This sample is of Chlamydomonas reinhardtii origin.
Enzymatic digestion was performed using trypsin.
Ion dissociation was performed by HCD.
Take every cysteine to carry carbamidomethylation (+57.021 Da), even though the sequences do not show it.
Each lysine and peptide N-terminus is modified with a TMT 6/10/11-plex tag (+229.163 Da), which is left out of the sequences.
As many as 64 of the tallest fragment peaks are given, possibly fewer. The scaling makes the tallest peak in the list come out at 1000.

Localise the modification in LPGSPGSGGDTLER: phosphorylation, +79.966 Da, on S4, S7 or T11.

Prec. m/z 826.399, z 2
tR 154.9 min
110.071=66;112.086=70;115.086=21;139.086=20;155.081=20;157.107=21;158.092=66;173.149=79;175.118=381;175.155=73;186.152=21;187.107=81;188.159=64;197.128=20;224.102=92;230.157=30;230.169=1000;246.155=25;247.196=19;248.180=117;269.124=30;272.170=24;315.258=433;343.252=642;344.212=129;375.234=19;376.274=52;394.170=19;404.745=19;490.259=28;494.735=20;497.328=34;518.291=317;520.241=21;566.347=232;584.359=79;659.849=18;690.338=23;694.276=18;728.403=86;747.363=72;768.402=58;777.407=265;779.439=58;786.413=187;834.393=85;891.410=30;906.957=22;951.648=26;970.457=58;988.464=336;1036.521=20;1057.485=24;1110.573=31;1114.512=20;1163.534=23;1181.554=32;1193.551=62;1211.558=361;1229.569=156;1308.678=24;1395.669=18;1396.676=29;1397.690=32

y8 at 834.393, y9 at 891.410 and y10 at 988.464: consistent with S4, not with S7. The observation of y4 at 518.291, y8 at 834.393 and y10 at 988.464 is consistent with S4 and inconsistent with T11. The modification sits at S4, so the peptide is LPGS[+79.9663]PGSGGDTLER.

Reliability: very high
Peak annotations:
  175.12 y1
  518.29 y4
  690.34 y6
  747.36 y7
  834.39 y8
  891.41 y9
  988.46 y10
  494.74 y10(2+)
  343.25 b1
  497.33 b3
  157.11 y1-H2O
  158.09 y1-NH3
  970.46 y10-H2O
  1057.49 y11-H3PO4
  1114.51 y12-H3PO4
  1211.56 y13-H3PO4
  566.35 b4-H3PO4
  1036.52 b10-H3PO4
  315.26 a1
  777.41 precursor-H3PO4(2+)
  155.08 int(PG)
  112.09 imm(R-NH3)
  230.17 intact tag